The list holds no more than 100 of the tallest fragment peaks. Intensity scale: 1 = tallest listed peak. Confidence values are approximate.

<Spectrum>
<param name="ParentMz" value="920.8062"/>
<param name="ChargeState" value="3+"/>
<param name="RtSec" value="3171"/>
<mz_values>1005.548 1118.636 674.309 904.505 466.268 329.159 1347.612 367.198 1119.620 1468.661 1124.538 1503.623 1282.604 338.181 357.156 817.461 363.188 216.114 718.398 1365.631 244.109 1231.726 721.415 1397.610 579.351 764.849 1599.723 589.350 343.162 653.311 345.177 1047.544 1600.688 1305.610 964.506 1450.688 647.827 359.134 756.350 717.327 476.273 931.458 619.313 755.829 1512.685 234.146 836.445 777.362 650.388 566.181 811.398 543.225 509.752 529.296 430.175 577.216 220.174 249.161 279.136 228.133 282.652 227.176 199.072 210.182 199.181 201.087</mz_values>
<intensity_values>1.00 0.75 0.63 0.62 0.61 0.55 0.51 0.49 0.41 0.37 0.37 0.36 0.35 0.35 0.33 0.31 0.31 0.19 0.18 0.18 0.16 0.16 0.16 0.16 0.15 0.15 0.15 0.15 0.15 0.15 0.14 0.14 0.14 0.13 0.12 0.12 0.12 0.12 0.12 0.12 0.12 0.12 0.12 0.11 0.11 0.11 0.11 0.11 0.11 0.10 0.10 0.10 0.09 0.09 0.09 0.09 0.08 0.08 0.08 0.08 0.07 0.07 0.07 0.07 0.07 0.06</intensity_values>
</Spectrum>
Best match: (+43.01)-EAVVHGLNESEASYLITSVELLESK
How sure: 90%
Runners-up: nothing close
Modified residues: carbamylation on the N-terminus
Elemental formula: C120H194N30O44
Calculated monoisotopic mass: 2759.3865 Da
Matched intensity: 30%
Protein: Long-chain-fatty-acid--CoA ligase 4 (ACSL4, O60488)
Position in protein: 187-211
Species: Homo sapiens
Order taken from the database: E1-V3, V4-Y14, S24-K25
Fragment matches:
| m/z | ion |
|---|---|
| 234.146 | y2 |
| 343.162 | b3 |
| 345.177 | y3-H2O |
| 363.188 | y3 |
| 476.273 | y4 |
| 589.350 | y5 |
| 718.398 | y6 |
| 756.350 | b14-H2O²⁺ |
| 817.461 | y7 |
| 904.505 | y8 |
| 1005.548 | y9 |
| 1118.636 | y10 |
| 1231.726 | y11 |
| 1512.685 | b14-NH3 |

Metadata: Species: Homo sapiens. The data were collected using HCD fragmentation.